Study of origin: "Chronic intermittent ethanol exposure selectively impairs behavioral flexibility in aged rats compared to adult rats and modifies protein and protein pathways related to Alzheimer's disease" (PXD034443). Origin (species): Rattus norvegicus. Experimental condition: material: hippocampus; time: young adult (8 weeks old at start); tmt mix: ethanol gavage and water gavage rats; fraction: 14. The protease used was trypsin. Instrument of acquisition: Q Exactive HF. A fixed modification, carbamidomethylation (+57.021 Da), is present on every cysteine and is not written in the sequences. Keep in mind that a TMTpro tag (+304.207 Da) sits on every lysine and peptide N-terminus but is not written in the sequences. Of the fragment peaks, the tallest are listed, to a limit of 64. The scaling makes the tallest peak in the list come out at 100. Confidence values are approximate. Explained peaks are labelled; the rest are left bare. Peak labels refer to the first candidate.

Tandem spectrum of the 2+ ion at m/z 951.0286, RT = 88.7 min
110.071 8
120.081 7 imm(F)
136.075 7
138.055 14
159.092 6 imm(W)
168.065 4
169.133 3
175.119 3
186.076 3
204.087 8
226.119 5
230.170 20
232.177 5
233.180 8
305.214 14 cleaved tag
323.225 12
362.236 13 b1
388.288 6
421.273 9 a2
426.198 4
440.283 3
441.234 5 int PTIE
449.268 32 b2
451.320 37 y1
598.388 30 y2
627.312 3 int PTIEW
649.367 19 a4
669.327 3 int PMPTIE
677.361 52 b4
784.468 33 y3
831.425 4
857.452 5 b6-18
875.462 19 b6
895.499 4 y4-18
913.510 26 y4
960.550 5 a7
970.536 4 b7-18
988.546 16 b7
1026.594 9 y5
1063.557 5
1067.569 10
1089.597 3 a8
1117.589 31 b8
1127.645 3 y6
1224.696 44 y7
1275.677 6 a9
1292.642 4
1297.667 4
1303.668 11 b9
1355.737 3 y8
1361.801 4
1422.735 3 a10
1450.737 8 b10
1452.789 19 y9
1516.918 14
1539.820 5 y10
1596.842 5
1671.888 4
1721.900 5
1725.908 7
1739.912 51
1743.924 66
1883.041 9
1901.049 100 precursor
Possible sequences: {"GSPMPTIEWFK": "99%"}
Modified residues: only the fixed ones
Molecular formula: C77[13C]14H139N15[15N]4O22S
Mass error: +0.7 ppm
Share of listed intensity explained: 66%
Peptide ends: one end was not made by the enzyme
Stretches of unproven order: none